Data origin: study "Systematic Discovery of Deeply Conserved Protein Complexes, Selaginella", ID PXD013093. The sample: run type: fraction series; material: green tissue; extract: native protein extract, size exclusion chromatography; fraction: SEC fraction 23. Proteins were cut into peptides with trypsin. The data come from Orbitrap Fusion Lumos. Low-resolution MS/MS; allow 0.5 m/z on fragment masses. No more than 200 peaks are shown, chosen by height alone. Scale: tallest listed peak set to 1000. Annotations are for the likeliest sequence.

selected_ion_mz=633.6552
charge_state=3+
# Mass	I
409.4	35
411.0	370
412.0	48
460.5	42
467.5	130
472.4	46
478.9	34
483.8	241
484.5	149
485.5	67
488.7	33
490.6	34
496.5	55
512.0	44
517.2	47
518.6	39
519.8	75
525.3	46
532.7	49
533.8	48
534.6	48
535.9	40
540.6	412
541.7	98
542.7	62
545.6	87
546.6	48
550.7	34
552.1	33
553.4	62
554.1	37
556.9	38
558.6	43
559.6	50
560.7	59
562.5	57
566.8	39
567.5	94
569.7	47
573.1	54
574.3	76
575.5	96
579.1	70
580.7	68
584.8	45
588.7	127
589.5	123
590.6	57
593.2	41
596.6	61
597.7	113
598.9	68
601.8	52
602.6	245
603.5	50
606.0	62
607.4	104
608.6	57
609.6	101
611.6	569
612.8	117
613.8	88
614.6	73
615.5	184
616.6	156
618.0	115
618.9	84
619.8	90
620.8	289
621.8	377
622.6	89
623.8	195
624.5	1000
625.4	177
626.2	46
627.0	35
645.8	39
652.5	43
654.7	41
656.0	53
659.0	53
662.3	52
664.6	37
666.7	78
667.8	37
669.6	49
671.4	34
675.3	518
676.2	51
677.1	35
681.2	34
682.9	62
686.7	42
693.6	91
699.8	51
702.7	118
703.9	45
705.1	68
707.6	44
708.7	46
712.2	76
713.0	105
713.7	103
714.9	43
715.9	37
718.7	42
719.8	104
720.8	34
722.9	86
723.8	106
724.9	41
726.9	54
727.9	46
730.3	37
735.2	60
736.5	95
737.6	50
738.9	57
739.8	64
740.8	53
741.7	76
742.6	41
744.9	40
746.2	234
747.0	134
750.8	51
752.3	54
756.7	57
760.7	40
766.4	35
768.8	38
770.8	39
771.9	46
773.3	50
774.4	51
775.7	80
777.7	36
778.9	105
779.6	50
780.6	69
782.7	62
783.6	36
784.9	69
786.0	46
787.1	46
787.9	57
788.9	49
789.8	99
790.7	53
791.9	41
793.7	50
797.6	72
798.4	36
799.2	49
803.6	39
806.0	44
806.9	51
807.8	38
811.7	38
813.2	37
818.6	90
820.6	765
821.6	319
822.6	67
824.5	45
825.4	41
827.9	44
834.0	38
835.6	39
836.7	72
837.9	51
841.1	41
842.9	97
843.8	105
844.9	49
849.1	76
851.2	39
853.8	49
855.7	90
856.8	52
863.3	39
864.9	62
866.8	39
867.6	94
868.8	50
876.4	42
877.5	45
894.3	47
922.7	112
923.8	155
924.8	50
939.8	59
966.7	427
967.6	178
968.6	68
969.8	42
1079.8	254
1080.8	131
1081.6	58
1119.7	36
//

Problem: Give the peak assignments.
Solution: 567.5: y5; 624.5: y6; 820.6: y8; 411.0: y8++; 467.5: y9++; 736.5: b6; 867.6: b7; 966.7: b8; 483.8: b8++; 1079.8: b9; 540.6: b9++; 702.7: b13++; 746.2: b14++; 789.8: b15++; 607.4: y6-NH3; 625.4: y6 iso1; 737.6: b6 iso1; 821.6: y8 iso1; 868.8: b7 iso1; 967.6: b8 iso1; 1080.8: b9 iso1

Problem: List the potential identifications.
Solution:
  LAM(ox)QEFMVLPVGASSFR [0.85]
  LAMQEFM(ox)VLPVGASSFR [0.10]
The peaks do not settle the modification site.

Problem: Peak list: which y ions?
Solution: y5, y6, y8 and y9.

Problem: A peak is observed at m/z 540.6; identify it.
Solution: m/z 540.6, ion b9++, the first 9 residues (LAMQEFMVL), charge 2+.

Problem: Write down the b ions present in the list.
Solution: b6, b7, b8, b9, b13, b14 and b15.